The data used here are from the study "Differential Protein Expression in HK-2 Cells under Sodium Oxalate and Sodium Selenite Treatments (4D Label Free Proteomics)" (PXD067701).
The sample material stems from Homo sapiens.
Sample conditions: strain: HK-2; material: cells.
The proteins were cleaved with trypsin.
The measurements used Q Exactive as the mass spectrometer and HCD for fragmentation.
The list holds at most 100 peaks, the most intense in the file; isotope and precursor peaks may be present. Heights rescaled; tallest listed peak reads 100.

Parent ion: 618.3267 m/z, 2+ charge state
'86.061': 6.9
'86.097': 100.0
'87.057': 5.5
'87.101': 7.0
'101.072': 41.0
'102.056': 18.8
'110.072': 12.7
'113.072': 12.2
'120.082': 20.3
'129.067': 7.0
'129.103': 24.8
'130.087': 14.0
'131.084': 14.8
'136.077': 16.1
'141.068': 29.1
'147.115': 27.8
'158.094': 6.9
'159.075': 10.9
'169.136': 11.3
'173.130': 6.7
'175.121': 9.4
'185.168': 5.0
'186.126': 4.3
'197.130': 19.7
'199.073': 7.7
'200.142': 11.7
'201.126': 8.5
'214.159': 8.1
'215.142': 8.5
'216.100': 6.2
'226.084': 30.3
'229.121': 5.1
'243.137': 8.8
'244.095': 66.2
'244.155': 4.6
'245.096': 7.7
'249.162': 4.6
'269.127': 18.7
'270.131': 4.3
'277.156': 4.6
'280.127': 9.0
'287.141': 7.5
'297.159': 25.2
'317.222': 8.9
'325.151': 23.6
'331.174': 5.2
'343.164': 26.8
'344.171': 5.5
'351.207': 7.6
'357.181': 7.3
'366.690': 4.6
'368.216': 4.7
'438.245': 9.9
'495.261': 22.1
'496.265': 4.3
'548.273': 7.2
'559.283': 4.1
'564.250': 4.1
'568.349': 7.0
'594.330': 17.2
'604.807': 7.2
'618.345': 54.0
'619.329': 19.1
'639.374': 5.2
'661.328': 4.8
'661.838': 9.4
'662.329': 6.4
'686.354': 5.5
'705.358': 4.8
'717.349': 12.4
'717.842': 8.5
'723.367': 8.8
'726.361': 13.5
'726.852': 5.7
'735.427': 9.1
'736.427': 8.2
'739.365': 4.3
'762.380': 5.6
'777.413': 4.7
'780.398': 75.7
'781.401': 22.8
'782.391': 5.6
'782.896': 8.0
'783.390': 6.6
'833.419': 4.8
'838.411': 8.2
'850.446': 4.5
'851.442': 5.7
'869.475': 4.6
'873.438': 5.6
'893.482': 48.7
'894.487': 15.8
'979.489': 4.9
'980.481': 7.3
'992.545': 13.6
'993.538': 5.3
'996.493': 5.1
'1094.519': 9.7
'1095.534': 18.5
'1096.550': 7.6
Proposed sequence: ENVLGEVGSGFK
ID confidence: 0.99
Mods: none
Formula: C54H86N14O19
Calculated mass: 1234.6194 Da
Share of listed intensity explained: 49%
Bonds covered: 9 of 11
Source protein: Very long-chain specific acyl-CoA dehydrogenase, mitochondrial (ACADVL, P49748)
Protein's organism: Homo sapiens
Measured neutral mass: 1234.639 Da
Cleavage: one end was not made by the enzyme
Residues whose order the peaks leave open: E1-N2, G10-F11
Marked peaks:
y1 +K: 147.115
y3 +GF: 351.207
y4 +S: 438.245
y5 +G: 495.261
y6 +V: 594.330
y7 +E: 723.367
y8 +G: 780.398
y9 +L: 893.482
y10 +V: 992.545
b2 +EN: 244.095
b3 +V: 343.164
y1-H2O: 129.103
y1-NH3: 130.087
y2-NH3: 277.156
y7-H2O: 705.358
y8-H2O: 762.380
b2-H2O: 226.084
b3-H2O: 325.151
a1: 102.056
a2: 216.100
internal EV-CO: 201.126
internal EV: 229.121
immonium L/I: 86.097
immonium N: 87.057
immonium F: 120.082
immonium L/I M+1: 87.101
b2 M+1: 245.096
y5 M+1: 496.265
y8 M+1: 781.401
y9 M+1: 894.487